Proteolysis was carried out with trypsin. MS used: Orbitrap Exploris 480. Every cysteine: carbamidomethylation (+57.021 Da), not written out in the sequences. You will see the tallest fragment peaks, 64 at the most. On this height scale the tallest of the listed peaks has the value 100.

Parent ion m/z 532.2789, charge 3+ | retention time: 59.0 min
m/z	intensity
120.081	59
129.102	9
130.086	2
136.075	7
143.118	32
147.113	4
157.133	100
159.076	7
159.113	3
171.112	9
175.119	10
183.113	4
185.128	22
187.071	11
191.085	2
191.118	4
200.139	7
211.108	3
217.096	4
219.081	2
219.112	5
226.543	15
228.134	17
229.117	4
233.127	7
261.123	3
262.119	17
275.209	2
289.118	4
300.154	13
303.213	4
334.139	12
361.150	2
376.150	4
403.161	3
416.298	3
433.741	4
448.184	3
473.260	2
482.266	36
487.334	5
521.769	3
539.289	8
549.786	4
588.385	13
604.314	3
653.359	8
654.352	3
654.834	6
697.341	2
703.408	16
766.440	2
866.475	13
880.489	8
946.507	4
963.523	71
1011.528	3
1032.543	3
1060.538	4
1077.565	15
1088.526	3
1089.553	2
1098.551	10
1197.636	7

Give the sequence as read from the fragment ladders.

Precursor: m/z 532.2789; charge: 3+; neutral mass: 1593.815 Da.

y series read C-terminus first; origin at water plus a proton (19.018):
y1 175.119: +156.101 = R
y2 303.213: +128.094 = K
y3 416.298: +113.085 = L/I
y4 487.334: +71.036 = A
y5 588.385: +101.051 = T
y6 703.408: +115.023 = D
y7 866.475: +163.067 = Y
y8 963.523: +97.048 = P
y9 1077.565: +114.042 = N
Going from the last y ion to the whole peptide (MH+): 517.26 = unidentified residues

b series, read from the N-terminus, beginning at a proton (1.007):
b2 185.128: +184.121 = a gap (could be A + L/I, in either order)
b3 300.154: +115.026 = D

From b 300.154, y 1077.565 and the neutral mass: 218.11 = a gap (could be A + F, in either order)

Reading, N- to C-terminus: {184.121}D{218.11}NPYDTALKR (unresolved stretches are given as masses). L is written for L/I.

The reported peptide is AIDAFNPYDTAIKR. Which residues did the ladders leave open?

- AI: calculated 184.121, observed 184.121
- AF: calculated 218.106, observed 218.11
Its calculated mass is 1593.815 Da, and the precursor gives 1593.815.

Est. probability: 0.99
Interpreted peaks: y1 +R at 175.119 | y2 +K at 303.213 | y3 +I at 416.298 | y4 +A at 487.334 | y5 +T at 588.385 | y6 +D at 703.408 | y7 +Y at 866.475 | y7^2 at 433.741 | y8 +P at 963.523 | y8^2 at 482.266 | y9 +N at 1077.565 | y9^2 at 539.289 | b2 +AI at 185.128 | b3 +D at 300.154 | y3-NH3^2 at 200.139 | y8-H2O^2 at 473.260 | y9-NH3 at 1060.538 | y10-NH3^2 at 604.314 | y12-NH3^2 at 697.341 | a2 at 157.133 | int DA-CO at 159.076 | int DA at 187.071 | int AF-CO at 191.118 | int AF at 219.112 | int ID at 229.117 | int PY-CO at 233.127 | int PY at 261.123 | int FN at 262.119 | int DAF at 334.139 | int PYD at 376.150 | int DAFN at 448.184 | immonium F at 120.081 | immonium Y at 136.075